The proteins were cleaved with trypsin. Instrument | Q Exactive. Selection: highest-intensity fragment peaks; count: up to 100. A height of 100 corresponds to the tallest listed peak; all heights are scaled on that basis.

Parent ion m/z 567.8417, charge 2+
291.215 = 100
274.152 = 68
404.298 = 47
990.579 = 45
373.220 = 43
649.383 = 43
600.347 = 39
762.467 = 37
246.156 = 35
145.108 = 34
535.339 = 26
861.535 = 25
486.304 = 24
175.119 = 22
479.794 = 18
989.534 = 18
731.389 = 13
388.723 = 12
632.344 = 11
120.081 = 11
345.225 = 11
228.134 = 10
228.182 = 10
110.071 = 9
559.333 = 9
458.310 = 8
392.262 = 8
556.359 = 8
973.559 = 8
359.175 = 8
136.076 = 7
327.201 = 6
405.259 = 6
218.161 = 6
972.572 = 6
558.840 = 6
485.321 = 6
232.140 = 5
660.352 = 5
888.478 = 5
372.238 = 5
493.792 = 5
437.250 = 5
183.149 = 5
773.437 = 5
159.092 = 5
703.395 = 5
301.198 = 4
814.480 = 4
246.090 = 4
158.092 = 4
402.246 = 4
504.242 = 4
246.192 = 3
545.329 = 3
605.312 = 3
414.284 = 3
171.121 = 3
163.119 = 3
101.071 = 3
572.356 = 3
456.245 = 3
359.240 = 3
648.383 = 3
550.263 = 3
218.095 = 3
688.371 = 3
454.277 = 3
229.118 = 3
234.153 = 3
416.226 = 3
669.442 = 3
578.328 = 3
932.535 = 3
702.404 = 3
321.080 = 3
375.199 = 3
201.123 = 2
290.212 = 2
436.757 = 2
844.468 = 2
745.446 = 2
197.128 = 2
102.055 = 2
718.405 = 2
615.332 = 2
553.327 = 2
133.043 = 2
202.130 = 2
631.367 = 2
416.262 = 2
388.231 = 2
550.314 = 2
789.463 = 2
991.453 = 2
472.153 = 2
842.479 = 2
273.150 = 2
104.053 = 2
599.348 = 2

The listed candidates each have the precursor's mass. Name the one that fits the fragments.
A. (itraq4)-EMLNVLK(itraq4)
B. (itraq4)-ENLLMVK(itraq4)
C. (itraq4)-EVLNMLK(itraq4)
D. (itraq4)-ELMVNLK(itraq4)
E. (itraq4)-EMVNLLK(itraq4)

Pick C, (itraq4)-EVLNMLK(itraq4). Match counts for b and y ions: 6 for A, 4 for B, 12 for C, 6 for D and 6 for E.

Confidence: 0.99
Explained peaks:
- 291.215: y1
- 274.152: b1
- 404.298: y2
- 373.220: b2
- 649.383: y4
- 600.347: b4
- 762.467: y5
- 246.156: a1
- 145.108: whole tag
- 535.339: y3
- 861.535: y6
- 486.304: b3
- 731.389: b5
- 345.225: a2
- 228.134: internal LN
- 559.333: precursor-NH3 2+
- 458.310: a3
- 359.175: internal LNM
- 327.201: internal VLN
- 558.840: precursor-H2O 2+
- 703.395: a5
- 246.090: internal NM
- 572.356: a4
- 218.095: internal NM-CO
- 844.468: b6
- 745.446: y5-NH3
- 102.055: imm E
- 631.367: y4-H2O
- 104.053: imm M